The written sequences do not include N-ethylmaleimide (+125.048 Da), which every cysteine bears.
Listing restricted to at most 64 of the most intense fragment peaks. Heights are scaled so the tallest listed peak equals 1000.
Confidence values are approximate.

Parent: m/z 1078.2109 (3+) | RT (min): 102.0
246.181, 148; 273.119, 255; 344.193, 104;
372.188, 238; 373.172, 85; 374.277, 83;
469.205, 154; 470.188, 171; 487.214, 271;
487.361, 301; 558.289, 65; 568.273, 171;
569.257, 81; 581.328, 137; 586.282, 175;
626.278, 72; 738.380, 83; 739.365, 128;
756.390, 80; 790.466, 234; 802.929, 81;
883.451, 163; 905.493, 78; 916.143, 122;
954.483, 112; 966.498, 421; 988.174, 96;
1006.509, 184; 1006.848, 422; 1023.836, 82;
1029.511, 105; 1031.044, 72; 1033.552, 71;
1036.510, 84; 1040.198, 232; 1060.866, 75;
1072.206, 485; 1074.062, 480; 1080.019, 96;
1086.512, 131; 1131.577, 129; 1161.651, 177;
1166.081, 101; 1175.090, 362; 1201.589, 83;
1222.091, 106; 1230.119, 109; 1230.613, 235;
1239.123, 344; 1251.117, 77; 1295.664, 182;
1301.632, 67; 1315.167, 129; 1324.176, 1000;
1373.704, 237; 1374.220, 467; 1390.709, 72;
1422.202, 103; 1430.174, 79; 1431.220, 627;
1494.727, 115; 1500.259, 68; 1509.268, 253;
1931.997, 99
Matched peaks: 246.181 is y2 | 374.277 is y3 | 487.361 is y4 | 790.466 is y7 | 905.493 is y8 | 1033.552 is y9 | 1161.651 is y10 | 581.328 is y10(2+) | 1390.709 is y12 | 802.929 is y14(2+) | 1931.997 is y17 | 966.498 is y17(2+) | 1074.062 is y19(2+) | 1131.577 is y20(2+) | 1175.090 is y21(2+) | 1239.123 is y22(2+) | 1295.664 is y23(2+) | 1324.176 is y24(2+) | 1373.704 is y25(2+) | 1431.220 is y26(2+) | 1509.268 is y28(2+) | 1006.509 is y28(3+) | 1040.198 is y29(3+) | 273.119 is b3 | 372.188 is b4 | 487.214 is b5 | 586.282 is b6 | 756.390 is b8 | 1086.512 is b11 | 1301.632 is b13 | 1222.091 is b23(2+) | 1430.174 is b27(2+) | 1166.081 is y21-H2O(2+) | 1230.119 is y22-H2O(2+) | 1230.613 is y22-NH3(2+) | 1315.167 is y24-H2O(2+) | 1500.259 is y28-H2O(2+) | 469.205 is b5-H2O | 470.188 is b5-NH3 | 568.273 is b6-H2O | 569.257 is b6-NH3 | 626.278 is b7-NH3 | 738.380 is b8-H2O | 739.365 is b8-NH3 | 344.193 is a4 | 558.289 is a6 | 1072.206 is prec-H2O(3+) | 373.172 is int TGVD | 1006.848 is y28(3+) iso1
What it could be:
  NTGVDVGLQSDSKPETTLNDKQDSTDLKVK, 0.99
Elemental formula: C134H226N38O54; Share of listed intensity explained: 84%; Bonds covered: 21 of 29; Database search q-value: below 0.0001; Source protein: Eukaryotic translation initiation factor 4G1, isoform B (eIF4G1, A8DZ29); Location: 818-847; Organism: Drosophila melanogaster; Observed mass: 3231.611 Da; Order not shown by the fragments: S12-K13, P14-T16, T17-L18, N19-D20, S24-D26, V29-K30

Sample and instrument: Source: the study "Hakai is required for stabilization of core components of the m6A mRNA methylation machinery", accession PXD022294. Organism: Drosophila melanogaster. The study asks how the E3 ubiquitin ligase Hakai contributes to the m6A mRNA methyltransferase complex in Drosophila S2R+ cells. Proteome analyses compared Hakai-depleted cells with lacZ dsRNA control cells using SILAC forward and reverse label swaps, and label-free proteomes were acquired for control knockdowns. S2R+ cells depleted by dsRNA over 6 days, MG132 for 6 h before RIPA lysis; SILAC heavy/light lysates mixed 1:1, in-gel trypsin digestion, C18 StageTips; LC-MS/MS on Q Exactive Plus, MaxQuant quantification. Enzymatic digestion was performed using trypsin. The spectra come from Q Exactive Plus, and fragmentation was by HCD.